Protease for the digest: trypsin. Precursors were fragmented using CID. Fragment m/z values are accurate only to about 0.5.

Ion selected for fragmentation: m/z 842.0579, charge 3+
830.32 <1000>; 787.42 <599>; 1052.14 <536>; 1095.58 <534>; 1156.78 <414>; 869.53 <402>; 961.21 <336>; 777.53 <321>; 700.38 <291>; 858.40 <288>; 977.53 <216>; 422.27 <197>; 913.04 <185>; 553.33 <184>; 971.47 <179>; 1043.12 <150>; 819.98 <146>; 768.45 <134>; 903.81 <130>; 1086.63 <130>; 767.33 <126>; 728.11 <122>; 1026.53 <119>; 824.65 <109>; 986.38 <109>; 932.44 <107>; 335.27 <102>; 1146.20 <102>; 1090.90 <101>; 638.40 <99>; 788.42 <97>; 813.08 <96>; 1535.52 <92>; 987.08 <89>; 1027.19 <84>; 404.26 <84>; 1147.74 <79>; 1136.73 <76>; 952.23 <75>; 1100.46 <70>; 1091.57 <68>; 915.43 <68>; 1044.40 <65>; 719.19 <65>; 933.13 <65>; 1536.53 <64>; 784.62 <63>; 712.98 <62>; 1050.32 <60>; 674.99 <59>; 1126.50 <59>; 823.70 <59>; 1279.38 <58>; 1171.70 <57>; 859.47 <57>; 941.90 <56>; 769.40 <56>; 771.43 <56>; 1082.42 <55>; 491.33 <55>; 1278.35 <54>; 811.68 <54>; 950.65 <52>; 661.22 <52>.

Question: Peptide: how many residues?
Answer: Peptide length = 22 residues.

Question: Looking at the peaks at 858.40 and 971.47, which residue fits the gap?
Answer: The gap equals 113.07 and corresponds to leucine or isoleucine (L/I), which has a residue mass of 113.08.

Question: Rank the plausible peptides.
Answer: VLMEMGPEYKDMELASFMSTSK
Est. probability: 99%
Other contenders: none found

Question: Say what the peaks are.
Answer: 335.27 y3 +TSK, 422.27 y4 +S, 553.33 y5 +M, 700.38 y6 +F, 787.42 y7 +S, 858.40 y8 +A, 971.47 y9 +L, 1100.46 y10 +E, 932.44 y16++, 961.21 y17++ +G, 1026.53 y18++ +M, 1090.90 y19++ +E, 1156.78 y20++ +M, 771.43 y20+++, 661.22 b6, 712.98 b12++, 777.53 b13++ +E, 869.53 b15++ +LA, 913.04 b16++ +S, 986.38 b17++ +F, 1052.14 b18++ +M, 1095.58 b19++ +S, 1146.20 b20++ +T, 404.26 y4-H2O, 638.40 b11-H2O++, 768.45 b13-H2O++, 977.53 b17-H2O++, 1043.12 b18-H2O++, 1086.63 b19-H2O++, 788.42 y7 13C

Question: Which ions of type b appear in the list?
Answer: b6, b12, b13, b15, b16, b17, b18, b19 and b20.

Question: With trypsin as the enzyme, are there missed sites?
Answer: 1, after K10.